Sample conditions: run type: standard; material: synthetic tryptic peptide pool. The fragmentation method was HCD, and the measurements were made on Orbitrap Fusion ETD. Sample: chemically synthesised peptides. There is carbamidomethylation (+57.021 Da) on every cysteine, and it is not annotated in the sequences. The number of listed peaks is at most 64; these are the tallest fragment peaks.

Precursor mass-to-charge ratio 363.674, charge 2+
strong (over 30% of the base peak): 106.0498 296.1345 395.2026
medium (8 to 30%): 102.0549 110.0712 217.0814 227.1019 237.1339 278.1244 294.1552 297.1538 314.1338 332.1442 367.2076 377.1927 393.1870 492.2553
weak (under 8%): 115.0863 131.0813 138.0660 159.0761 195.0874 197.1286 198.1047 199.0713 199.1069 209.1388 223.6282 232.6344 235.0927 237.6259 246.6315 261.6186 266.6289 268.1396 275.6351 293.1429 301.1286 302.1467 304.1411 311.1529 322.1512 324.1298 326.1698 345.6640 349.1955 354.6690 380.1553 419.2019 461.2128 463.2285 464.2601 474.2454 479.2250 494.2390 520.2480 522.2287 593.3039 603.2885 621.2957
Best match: GTHVPES (more likely than not, 70%)
Observed mass: 725.333 Da
Annotated peaks: immonium E = 102.0549 | y1 = 106.0498 | immonium H = 110.0712 | a2 = 131.0813 | b2 = 159.0761 | internal VP = 197.1286 | b4^2 = 198.1047 | internal PE-CO = 199.1069 | internal HV-CO = 209.1388 | y2-H2O = 217.0814 | internal PE = 227.1019 | y2 = 235.0927 | internal HV = 237.1339 | b5-H2O^2 = 237.6259 | b5^2 = 246.6315 | a3 = 268.1396 | y5-H2O^2 = 275.6351 | b3-H2O = 278.1244 | b3 = 296.1345 | b6-H2O^2 = 302.1467 | b6^2 = 311.1529 | y3-H2O = 314.1338 | internal VPE = 326.1698 | y3 = 332.1442 | prec-H2O^2 = 354.6690 | a4 = 367.2076 | b4-H2O = 377.1927 | b4 = 395.2026 | internal HVPE = 463.2285 | a5 = 464.2601 | b5-H2O = 474.2454 | b5 = 492.2553 | a6 = 593.3039 | b6-H2O = 603.2885 | b6 = 621.2957